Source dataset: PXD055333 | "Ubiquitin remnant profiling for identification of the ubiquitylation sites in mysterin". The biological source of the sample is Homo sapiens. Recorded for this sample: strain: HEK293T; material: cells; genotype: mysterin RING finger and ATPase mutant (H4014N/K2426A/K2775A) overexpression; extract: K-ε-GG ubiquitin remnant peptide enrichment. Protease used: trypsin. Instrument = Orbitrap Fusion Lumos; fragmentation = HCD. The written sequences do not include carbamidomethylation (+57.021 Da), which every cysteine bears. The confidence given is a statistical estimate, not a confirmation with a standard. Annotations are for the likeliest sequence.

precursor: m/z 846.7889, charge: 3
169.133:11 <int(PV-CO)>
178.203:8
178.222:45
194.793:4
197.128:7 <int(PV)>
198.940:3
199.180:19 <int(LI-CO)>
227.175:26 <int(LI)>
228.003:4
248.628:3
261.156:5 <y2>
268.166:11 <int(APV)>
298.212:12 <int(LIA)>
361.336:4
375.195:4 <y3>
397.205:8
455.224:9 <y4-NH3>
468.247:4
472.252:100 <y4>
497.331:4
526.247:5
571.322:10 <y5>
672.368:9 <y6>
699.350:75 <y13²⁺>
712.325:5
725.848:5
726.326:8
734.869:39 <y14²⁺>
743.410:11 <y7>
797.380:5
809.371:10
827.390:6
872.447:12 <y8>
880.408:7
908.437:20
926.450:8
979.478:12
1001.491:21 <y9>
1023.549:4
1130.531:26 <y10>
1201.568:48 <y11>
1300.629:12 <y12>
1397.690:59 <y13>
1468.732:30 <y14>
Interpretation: (+42.01)-MATLKEKLIAPVAEEEATVPNNK
Confidence: 0.98
Mods: acetylation on the N-terminus
Precursor error: +1.5 ppm
Cleavages seen: 13 of 22
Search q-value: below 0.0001
Organism: Homo sapiens
Measured neutral mass: 2537.345 Da